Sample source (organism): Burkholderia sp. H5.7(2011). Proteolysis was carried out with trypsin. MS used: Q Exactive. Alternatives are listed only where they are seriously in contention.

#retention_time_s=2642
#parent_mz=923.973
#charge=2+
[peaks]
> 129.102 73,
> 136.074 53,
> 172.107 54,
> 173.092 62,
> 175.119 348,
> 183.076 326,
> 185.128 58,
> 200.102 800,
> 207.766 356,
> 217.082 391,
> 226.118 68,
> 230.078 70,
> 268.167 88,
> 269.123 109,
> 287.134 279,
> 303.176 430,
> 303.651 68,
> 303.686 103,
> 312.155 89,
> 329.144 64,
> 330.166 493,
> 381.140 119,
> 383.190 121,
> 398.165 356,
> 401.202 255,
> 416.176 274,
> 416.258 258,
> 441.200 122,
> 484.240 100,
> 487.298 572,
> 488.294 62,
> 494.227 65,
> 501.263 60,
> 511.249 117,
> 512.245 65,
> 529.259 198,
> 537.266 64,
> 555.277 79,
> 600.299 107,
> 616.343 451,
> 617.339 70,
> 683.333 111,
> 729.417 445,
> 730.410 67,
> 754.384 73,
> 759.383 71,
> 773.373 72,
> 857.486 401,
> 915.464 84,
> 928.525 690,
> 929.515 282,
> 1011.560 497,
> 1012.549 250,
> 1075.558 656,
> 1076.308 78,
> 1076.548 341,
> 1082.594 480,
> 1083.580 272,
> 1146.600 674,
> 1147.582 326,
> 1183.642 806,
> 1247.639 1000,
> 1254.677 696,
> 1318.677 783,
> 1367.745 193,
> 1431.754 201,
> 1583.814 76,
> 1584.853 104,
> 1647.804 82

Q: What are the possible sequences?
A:
- AQSELATAM[Oxidation]AQLEAIQR (very strong, 99%)

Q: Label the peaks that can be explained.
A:
1247.64 y(11)
1183.64 y(11)-CH4SO
200.10 b(2)
1318.68 y(12)
1254.68 y(12)-CH4SO
928.53 y(8)
1146.60 y(10)
1075.56 y(9)
487.30 y(4)
1011.56 y(9)-CH4SO
330.17 internal SEL
1082.59 y(10)-CH4SO
616.34 y(5)
729.42 y(6)
303.18 y(2)
857.49 y(7)
217.08 internal SE
398.17 b(4)-H2O
175.12 y(1)
183.08 b(2)-NH3
287.13 b(3)
416.18 b(4)
416.26 y(3)
401.20 internal SELA
1431.75 y(13)
529.26 b(5)
511.25 b(5)-H2O
683.33 b(7)-H2O
269.12 b(3)-H2O
600.30 b(6)
312.16 internal SEL-H2O
915.46 parent-NH3(2+)
754.38 b(8)-H2O
512.25 b(5)-NH3
173.09 internal AT
501.26 a(5)
185.13 internal LA
172.11 a(2)

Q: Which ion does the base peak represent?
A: Ion: y(11). m/z: 1247.639. Corresponds to the last 11 residues (TAMAQLEAIQR), charge 1+.

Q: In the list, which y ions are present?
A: y1, y2, y3, y4, y5, y6, y7, y8, y9, y10, y11, y12 and y13.

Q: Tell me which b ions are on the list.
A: b2, b3, b4, b5 and b6.